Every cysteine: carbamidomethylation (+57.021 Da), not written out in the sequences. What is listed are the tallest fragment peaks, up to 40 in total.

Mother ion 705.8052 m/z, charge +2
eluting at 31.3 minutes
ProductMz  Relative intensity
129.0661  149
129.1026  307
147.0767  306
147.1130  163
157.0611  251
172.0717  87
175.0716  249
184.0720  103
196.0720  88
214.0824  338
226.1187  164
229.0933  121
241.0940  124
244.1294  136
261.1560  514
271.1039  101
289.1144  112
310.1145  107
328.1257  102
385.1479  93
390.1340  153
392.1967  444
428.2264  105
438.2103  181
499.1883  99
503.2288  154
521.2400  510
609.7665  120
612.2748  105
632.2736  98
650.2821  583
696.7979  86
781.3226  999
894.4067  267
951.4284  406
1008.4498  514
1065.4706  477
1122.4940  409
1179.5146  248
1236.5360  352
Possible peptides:
  SSGGGGGGLMEEMNK, probability 99%
Theoretical neutral mass: 1409.5915 Da
Precursor error: +3.1 ppm
Share of listed intensity explained: 90%
Bonds covered: 13 of 14
Protein match: Ena/VASP-like protein (EVL, Q9UI08)
Protein positions: 259-273
Precursor neutral mass: 1409.596 Da
Residues the ladder does not order: none
Assignments: 147.1130 -> y1; 261.1560 -> y2; 392.1967 -> y3; 521.2400 -> y4; 650.2821 -> y5; 781.3226 -> y6; 894.4067 -> y7; 951.4284 -> y8; 1008.4498 -> y9; 1065.4706 -> y10; 1122.4940 -> y11; 1179.5146 -> y12; 1236.5360 -> y13; 175.0716 -> b2; 289.1144 -> b4; 129.1026 -> y1-H2O; 244.1294 -> y2-NH3; 503.2288 -> y4-H2O; 632.2736 -> y5-H2O; 609.7665 -> y13-H2O^2; 157.0611 -> b2-H2O; 214.0824 -> b3-H2O; 271.1039 -> b4-H2O; 328.1257 -> b5-H2O; 385.1479 -> b6-H2O; 499.1883 -> b8-H2O; 612.2748 -> b9-H2O; 147.0767 -> a2; 696.7979 -> p-H2O^2; 172.0717 -> int(GGG); 229.0933 -> int(GGGG); 390.1340 -> int(MEE)

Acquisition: Biological source: Homo sapiens. Precursor fragmentation: HCD.